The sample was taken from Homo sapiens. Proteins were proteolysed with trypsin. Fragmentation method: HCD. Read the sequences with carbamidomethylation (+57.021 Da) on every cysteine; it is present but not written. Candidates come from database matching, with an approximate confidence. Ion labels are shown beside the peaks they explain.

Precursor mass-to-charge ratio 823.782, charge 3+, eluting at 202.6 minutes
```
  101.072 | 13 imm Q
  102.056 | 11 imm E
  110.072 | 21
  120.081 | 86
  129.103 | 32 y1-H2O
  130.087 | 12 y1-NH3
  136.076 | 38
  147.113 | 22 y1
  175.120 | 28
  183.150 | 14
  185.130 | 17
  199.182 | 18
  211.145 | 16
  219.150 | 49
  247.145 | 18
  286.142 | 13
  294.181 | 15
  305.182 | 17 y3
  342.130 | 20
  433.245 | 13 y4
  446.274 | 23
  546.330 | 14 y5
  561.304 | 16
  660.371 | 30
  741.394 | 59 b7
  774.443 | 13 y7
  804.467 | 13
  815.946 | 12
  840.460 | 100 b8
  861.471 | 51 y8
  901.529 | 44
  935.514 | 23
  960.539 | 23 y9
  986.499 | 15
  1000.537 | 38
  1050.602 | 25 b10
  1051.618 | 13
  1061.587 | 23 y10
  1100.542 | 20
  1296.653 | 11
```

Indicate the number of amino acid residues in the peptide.
Peptide length = 23 residues.

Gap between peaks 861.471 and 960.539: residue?
Measured gap 99.068 versus residue mass 99.068: a match to valine (V).

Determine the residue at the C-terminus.
Residue: lysine (K).

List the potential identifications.
VALRGEDVPLTEQTVSQ(deam)VLQSAK, probability 0.99

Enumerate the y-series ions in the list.
y1, y3, y4, y5, y7, y8, y9 and y10.

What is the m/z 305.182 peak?
Peak m/z 305.182 -> y3: the last 3 residues (SAK), charge 1+.

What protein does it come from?
Coatomer subunit zeta-1 (COPZ1, P61923), residues 146 to 168.

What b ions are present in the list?
b7, b8 and b10.